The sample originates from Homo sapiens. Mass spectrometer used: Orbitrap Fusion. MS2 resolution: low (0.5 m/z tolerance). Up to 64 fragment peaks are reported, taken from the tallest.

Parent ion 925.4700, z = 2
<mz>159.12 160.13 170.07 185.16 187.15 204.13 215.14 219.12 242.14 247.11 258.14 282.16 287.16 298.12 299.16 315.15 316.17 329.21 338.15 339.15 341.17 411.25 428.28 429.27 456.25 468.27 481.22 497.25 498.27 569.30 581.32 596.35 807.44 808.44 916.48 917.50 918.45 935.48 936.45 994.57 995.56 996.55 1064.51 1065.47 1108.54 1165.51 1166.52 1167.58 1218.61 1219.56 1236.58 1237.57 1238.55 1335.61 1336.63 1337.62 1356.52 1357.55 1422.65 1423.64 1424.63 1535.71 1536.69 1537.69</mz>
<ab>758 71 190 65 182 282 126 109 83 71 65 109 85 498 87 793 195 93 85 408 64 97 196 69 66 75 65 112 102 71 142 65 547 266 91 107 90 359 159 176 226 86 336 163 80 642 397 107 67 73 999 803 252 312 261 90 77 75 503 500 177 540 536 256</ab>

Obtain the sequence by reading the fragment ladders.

Precursor: m/z 925.4700; charge: 2+; neutral mass: 1848.925 Da.

Reading the y ions from the C-terminus, with water plus a proton (19.018) as the start:
y 185.16: +166.14 = a gap, left open
y 282.16: +97.00 = P
y 339.15: +56.99 = G
y 468.27: +129.12 = E
y 581.32: +113.05 = L/I
y 807.44: +226.12 = tentatively E + P, or L/I + L/I, order unknown
y 935.48: +128.04 = K/Q
y 1064.51: +129.03 = E
y 1165.51: +101.00 = T
y 1236.58: +71.07 = A
y 1335.61: +99.03 = V
y 1422.65: +87.04 = S
y 1535.71: +113.06 = L/I
Between the last y ion and the whole peptide (MH+): 314.22 = tentatively K/Q + W, order unknown

b ladder as read from the N-terminus, with a proton (1.007) as the base:
b2 315.15: +314.14 = tentatively K/Q + W, order unknown
b3 428.28: +113.13 = L/I

Reading, N- to C-terminus: {314.14}LSVATE(K/Q){226.12}LEGP{166.14} (unresolved stretches are given as masses). Read L as L or I.

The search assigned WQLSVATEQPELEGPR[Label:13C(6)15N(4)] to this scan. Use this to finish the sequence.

WQ weighs 314.138, for the gap of 314.14.
PE weighs 226.095, for the gap of 226.12.
R[Label:13C(6)15N(4)] weighs 166.109, for the gap of 166.14.
Peptide mass: 1848.925 Da (calculated).

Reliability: firm, 99%
Interpreted peaks: 185.16 -> y1, 282.16 -> y2, 339.15 -> y3, 468.27 -> y4, 581.32 -> y5, 807.44 -> y7, 935.48 -> y8, 1064.51 -> y9, 1165.51 -> y10, 1236.58 -> y11, 1335.61 -> y12, 1422.65 -> y13, 1535.71 -> y14, 315.15 -> b2, 428.28 -> b3, 1218.61 -> y11-H2O, 1219.56 -> y11-NH3, 298.12 -> b2-NH3, 411.25 -> b3-NH3, 497.25 -> b4-H2O, 596.35 -> b5-H2O, 287.16 -> a2, 916.48 -> prec-H2O++, 429.27 -> b3 M+1, 808.44 -> y7 M+1, 936.45 -> y8 M+1, 1065.47 -> y9 M+1, 1166.52 -> y10 M+1, 1237.57 -> y11 M+1, 1336.63 -> y12 M+1, 1423.64 -> y13 M+1, 1536.69 -> y14 M+1